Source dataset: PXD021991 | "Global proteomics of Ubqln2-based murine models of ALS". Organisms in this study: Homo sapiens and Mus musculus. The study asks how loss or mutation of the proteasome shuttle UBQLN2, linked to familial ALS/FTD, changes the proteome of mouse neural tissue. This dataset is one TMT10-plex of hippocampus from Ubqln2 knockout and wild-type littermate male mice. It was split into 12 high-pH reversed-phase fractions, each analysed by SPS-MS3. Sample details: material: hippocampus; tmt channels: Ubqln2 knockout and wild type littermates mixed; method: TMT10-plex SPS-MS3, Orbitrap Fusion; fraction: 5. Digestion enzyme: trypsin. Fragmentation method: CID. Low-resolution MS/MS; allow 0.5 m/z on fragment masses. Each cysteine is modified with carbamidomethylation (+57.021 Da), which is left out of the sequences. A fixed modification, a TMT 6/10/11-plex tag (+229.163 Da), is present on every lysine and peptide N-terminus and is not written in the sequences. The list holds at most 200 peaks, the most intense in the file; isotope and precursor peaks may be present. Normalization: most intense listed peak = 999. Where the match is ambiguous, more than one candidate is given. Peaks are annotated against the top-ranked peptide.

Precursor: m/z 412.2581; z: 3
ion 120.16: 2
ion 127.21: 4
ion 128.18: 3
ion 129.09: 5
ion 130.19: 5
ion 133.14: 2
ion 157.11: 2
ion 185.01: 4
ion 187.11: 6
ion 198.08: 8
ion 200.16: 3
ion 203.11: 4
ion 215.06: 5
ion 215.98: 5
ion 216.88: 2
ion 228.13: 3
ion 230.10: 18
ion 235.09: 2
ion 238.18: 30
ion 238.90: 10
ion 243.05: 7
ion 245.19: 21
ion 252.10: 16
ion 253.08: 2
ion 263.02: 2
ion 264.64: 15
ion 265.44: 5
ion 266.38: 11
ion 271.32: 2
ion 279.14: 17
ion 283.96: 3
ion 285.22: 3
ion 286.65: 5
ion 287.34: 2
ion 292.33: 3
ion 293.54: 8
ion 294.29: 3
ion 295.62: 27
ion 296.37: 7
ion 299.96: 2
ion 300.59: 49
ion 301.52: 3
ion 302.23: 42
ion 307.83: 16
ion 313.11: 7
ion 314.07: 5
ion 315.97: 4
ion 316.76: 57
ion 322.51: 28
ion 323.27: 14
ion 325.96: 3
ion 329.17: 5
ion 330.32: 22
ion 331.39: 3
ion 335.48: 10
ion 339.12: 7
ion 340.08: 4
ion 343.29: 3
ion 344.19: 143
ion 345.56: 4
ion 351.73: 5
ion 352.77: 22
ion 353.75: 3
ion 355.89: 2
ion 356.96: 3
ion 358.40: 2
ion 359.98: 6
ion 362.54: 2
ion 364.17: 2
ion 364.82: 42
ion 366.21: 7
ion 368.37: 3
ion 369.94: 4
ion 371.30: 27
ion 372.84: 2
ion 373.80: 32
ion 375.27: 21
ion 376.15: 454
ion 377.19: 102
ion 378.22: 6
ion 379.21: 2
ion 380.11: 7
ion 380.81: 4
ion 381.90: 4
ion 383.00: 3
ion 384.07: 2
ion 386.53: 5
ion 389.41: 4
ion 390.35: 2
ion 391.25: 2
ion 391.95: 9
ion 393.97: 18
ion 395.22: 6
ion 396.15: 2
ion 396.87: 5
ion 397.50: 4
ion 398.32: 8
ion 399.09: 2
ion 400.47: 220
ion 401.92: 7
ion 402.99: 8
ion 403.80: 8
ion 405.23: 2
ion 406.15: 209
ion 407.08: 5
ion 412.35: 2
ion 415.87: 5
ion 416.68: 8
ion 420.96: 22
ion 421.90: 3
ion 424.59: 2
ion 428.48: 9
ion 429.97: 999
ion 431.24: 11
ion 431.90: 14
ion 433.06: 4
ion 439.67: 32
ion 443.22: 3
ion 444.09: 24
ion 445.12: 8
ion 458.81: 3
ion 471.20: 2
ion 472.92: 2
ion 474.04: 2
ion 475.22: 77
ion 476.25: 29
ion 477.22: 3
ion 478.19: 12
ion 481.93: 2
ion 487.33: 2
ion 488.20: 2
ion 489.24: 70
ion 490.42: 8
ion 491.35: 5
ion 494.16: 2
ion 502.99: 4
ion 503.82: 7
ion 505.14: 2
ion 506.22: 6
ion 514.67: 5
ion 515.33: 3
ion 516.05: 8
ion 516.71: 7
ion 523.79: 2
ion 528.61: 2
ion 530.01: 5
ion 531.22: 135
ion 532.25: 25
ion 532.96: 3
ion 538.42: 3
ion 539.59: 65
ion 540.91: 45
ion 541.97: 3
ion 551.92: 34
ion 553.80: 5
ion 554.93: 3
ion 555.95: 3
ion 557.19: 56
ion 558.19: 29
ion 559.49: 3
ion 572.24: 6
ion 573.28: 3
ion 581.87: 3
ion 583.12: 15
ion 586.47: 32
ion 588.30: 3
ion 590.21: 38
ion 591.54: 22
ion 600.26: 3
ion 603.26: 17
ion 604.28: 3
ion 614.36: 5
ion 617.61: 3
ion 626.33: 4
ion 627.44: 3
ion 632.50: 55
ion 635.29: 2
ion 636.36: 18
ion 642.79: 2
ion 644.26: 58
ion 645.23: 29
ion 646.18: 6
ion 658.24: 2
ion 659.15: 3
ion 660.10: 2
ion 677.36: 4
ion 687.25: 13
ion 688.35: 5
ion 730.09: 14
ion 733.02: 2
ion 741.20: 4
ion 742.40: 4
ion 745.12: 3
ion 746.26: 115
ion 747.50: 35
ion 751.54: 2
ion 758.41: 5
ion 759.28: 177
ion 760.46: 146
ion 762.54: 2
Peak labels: 376.15 -> y1 | 489.24 -> y2 | 352.77 -> y4^2+ | 531.22 -> b3 | 316.76 -> b4^2+ | 746.26 -> b5 | 373.80 -> b5^2+ | 429.97 -> b6^2+ | 344.19 -> y4-NH3^2+ or y4-H2O^2+ | 406.15 -> parent-H2O^3+ | 377.19 -> y1 13C | 490.42 -> y2 13C | 532.25 -> b3 13C
Proposed peptides:
#1 MAVTNLK 0.95
Error: +0.3 ppm
Bonds covered: 4 of 6
Order not shown by the fragments: M1-V3